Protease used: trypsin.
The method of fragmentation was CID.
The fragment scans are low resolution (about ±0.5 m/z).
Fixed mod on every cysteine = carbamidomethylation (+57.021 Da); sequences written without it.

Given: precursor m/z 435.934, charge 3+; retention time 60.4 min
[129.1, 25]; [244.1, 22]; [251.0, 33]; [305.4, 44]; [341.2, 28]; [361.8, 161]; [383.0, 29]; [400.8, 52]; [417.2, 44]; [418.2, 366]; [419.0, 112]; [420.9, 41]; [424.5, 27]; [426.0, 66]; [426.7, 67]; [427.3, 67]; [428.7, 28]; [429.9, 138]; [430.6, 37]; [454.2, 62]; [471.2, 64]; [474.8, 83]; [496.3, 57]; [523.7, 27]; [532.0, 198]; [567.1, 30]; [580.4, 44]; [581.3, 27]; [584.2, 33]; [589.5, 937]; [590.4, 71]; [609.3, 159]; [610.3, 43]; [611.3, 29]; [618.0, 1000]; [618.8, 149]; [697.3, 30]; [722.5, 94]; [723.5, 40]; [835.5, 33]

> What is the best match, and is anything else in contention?
1) AGDNLLLLHVLK [99%]

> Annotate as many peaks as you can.
496.3 [y4], 609.3 [y5], 722.5 [y6], 361.8 [y6++], 835.5 [y7], 418.2 [y7++], 532.0 [y9++], 589.5 [y10++], 618.0 [y11++], 244.1 [b3], 471.2 [b5], 584.2 [b6], 697.3 [b7], 454.2 [b5-NH3], 474.8 [y8++ or b9++], 429.9 [precursor-H2O+++], 610.3 [y5 M+1], 723.5 [y6 M+1]

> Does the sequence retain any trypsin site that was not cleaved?
No missed cleavages.

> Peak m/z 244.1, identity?
The ion b3 accounts for m/z 244.1: the first 3 residues (AGD), charge 1+.

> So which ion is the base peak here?
That's y11++ at m/z 618.0, in other words the last 11 residues (GDNLLLLHVLK), charge 2+.

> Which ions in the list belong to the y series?
y4, y5, y6, y7, y9, y10 and y11.